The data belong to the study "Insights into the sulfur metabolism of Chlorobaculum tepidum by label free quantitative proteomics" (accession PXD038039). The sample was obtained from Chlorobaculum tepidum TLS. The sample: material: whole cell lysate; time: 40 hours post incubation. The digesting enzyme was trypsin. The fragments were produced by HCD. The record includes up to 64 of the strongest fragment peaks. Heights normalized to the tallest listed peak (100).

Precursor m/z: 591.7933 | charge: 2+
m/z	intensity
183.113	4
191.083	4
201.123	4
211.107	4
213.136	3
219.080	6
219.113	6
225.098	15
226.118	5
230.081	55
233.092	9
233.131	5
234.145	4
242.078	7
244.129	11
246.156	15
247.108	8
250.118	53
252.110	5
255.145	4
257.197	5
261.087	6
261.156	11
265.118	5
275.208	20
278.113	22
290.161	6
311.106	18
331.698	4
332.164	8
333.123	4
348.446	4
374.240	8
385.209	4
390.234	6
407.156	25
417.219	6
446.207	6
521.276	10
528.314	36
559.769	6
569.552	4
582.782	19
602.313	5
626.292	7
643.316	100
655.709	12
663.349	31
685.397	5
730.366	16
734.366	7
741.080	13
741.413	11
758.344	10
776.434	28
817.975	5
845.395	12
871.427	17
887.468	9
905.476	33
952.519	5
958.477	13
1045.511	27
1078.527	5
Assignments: 250.118 (a2), 257.197 (y2-18), 261.087 (b2-17), 275.208 (y2), 278.113 (b2), 385.209 (int(EIAA)), 390.234 (y3), 407.156 (b3), 446.207 (int(AMDK)), 521.276 (y4), 663.349 (y6), 776.434 (y7), 887.468 (y8-18), 905.476 (y8)
Proposed sequence: NYEIAAMDKK
Assignment confidence: firm, 99%
Alternative assignments: none in contention
Modified residues: none
Chemical formula: C51H83N13O17S
Monoisotopic mass: 1181.5751 Da
Error: -2.5 ppm
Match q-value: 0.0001
From protein: Large ribosomal subunit protein uL29 (rpmC, Q8KAI0)
Species: Chlorobaculum tepidum
Residues the ladder does not order: N1-Y2